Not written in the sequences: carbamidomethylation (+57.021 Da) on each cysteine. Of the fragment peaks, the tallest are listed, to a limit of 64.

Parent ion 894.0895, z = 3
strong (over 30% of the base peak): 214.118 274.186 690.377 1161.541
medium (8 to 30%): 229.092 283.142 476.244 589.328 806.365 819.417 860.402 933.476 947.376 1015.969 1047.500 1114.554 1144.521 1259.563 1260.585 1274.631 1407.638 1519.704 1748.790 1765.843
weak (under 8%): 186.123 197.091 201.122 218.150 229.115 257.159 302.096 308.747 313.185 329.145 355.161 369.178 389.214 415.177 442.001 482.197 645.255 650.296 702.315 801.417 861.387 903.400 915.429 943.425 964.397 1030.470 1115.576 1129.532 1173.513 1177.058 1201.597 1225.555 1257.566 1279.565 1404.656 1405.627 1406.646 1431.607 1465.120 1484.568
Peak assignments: 274.186 y2 +VR, 389.214 y3 +D, 476.244 y4 +S, 589.328 y5 +I, 690.377 y6 +T, 819.417 y7 +E, 1047.500 y9 +NN, 1161.541 y10 +N, 1274.631 y11 +L, 1765.843 y15, 214.118 b2 +VN, 313.185 b3 +V, 915.429 b8, 1259.563 b11 +SEQ, 1519.704 b13 +FL, 257.159 y2-NH3, 1030.470 y9-NH3, 1144.521 y10-NH3, 1404.656 y12-NH3, 1748.790 y15-NH3, 943.425 y16-NH3^2, 1225.555 y21-NH3^2, 197.091 b2-NH3, 186.123 a2, 201.122 int. IS, 229.092 int. NN, 482.197 int. HSEQ
Putative peptide: VNVSSQYHSEQFLNNNETISDVR
Confidence: secure
Other possibilities: -
Chemical formula: C113H174N34O42
Monoisotopic mass: 2679.2525 Da
Cleavages seen: 13 of 22
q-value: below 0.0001
Protein: PrlC (MEDL_62017, A0A8S3UXM1)
Position in protein: 155-177
Protein's organism: Mytilus edulis
Precursor neutral mass: 2679.247 Da

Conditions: The sample originates from Mytilus edulis. Conditions of this sample: material: digestive gland mitochondria; extract: phosphoprotein enrichment; treatment: hypoxia-reoxygenation (10 min anoxia, 15 min reoxygenation). Protease for the digest: trypsin. Tandem mass spectra were obtained on Q Exactive.